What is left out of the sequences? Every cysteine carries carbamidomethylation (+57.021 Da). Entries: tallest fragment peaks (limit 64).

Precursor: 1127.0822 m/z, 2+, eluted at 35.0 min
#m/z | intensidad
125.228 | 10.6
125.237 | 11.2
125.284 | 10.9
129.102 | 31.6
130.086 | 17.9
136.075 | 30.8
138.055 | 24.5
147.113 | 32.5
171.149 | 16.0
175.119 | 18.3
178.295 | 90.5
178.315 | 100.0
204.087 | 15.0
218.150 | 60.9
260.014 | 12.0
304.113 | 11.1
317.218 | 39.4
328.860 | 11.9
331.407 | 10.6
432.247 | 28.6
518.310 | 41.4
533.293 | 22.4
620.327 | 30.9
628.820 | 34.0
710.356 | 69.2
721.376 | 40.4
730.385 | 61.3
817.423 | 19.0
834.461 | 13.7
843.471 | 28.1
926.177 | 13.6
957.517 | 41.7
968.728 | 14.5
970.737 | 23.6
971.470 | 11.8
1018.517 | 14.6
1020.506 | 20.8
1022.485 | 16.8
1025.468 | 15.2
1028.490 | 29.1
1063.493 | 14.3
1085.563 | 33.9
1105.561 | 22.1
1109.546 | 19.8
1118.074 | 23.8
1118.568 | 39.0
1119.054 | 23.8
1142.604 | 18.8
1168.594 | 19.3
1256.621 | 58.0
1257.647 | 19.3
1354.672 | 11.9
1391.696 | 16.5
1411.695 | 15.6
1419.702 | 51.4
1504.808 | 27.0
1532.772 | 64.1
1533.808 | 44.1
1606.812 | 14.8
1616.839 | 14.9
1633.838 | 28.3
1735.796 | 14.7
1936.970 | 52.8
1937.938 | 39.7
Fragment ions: 147.113 [y1 +K] | 218.150 [y2 +A] | 317.218 [y3 +V] | 432.247 [y4 +D] | 533.293 [y5 +T] | 620.327 [y6 +S] | 721.376 [y7 +T] | 834.461 [y8 +L] | 1168.594 [y11 +GNY] | 518.310 [b4] | 730.385 [b6 +PD] | 843.471 [b7 +I] | 957.517 [b8 +N] | 1085.563 [b9 +Q] | 1142.604 [b10 +G] | 1256.621 [b11 +N] | 628.820 [b11^2] | 1419.702 [b12 +Y] | 710.356 [b12^2] | 1532.772 [b13 +L] | 1633.838 [b14 +T] | 817.423 [b14^2] | 1936.970 [b17 +STD] | 1018.517 [b18^2 +V] | 129.102 [y1-H2O] | 130.086 [y1-NH3] | 171.149 [a2] | 1118.074 [precursor-H2O^2] | 1118.568 [precursor-NH3^2] | 304.113 [internal STD] | 136.075 [imm Y]
Candidate peptides: {"VVYRPDINQGNYLTSTDVAK": 0.99}
Modifications: none
Molecular formula: C99H157N27O33
Calculated monoisotopic mass: 2252.1437 Da
Mass error: +2.7 ppm
Share of listed intensity explained: 59%
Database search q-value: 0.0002
Precursor neutral mass: 2252.150 Da

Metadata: enzyme=trypsin. MS/MS on Orbitrap Fusion Lumos, fragmentation by HCD.